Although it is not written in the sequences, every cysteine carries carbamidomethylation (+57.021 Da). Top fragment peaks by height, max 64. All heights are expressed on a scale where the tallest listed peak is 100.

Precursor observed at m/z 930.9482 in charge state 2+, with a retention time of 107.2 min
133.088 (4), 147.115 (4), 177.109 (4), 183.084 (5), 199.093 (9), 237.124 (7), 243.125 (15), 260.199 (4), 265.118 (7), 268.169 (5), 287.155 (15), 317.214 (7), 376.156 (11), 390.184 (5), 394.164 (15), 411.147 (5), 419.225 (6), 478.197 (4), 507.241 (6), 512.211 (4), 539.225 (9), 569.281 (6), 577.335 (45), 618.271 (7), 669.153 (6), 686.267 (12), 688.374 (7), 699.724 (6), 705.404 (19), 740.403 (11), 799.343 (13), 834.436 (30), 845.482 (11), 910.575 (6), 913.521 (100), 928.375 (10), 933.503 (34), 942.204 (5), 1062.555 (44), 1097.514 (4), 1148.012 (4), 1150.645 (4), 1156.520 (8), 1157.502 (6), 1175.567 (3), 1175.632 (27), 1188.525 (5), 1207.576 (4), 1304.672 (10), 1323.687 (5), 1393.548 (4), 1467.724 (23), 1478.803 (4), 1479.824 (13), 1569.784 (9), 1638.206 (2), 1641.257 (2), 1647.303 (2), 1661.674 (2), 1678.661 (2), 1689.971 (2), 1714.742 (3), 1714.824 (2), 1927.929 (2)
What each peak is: 147.115 -> y1 +K, 260.199 -> y2 +L, 317.214 -> y3 +G, 577.335 -> y5 +PY, 705.404 -> y6 +Q, 834.436 -> y7 +E, 933.503 -> y8 +V, 1062.555 -> y9 +E, 1175.632 -> y10 +I, 1304.672 -> y11 +E, 1467.724 -> y12 +Y, 394.164 -> b3 +YET, 686.267 -> b5 +YE, 799.343 -> b6 +I, 1156.520 -> b9 +EVE, 688.374 -> y6-NH3, 376.156 -> b3-H2O, 265.118 -> a2
Best hit: YETYEIEVEQPYGLK (prob. 0.98)
Chemical formula: C86H125N17O29; Monoisotopic mass: 1859.8829 Da; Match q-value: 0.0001; Measured neutral mass: 1859.882 Da

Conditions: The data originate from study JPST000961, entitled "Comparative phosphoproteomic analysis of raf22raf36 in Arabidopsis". Derived from Arabidopsis thaliana. Peptides were produced with trypsin as the protease. Data were collected on TripleTOF 5600.